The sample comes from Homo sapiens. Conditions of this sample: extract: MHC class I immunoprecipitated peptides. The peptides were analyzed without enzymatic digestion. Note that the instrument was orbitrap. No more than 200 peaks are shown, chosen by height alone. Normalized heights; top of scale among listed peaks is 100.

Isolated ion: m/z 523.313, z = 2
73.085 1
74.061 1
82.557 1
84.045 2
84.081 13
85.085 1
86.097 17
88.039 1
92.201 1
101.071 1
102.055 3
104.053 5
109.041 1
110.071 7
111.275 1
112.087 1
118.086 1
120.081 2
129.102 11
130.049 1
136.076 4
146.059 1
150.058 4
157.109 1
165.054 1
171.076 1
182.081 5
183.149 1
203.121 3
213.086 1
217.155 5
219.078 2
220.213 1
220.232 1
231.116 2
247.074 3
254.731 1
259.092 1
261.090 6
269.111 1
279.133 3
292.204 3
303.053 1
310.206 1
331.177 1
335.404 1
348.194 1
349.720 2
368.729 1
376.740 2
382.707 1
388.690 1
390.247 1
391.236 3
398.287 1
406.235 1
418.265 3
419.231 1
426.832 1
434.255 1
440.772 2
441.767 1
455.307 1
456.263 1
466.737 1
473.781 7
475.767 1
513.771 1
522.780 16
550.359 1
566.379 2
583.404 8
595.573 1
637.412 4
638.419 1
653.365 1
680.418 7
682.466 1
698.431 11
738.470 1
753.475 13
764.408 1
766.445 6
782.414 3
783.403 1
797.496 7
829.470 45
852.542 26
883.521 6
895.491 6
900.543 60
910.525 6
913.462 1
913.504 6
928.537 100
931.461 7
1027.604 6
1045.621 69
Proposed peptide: RLKGKDMVV (firm, 99%)
Modifications: none
Calculated monoisotopic mass: 1044.6114 Da
Bond coverage: 6 of 8
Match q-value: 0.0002
Protein: Nuclear migration protein nudC (NUDC, Q9Y266)
Organism: Homo sapiens
Precursor neutral mass: 1044.611 Da
Assignments: 118.086: y1, 217.155: y2, 348.194: y3, 398.287: b3, 455.307: b4, 583.404: b5, 292.204: b5++, 698.431: b6, 349.720: b6++, 829.470: b7, 928.537: b8, 566.379: b5-NH3, 680.418: b6-H2O, 406.235: b7-H2O++, 910.525: b8-H2O, 456.263: b8-NH3++, 900.543: a8, 1045.621: precursor, 84.081: immonium K-NH3, 86.097: immonium L/I, 88.039: immonium D, 104.053: immonium M, 112.087: immonium R-NH3, 85.085: immonium K-NH3 isotope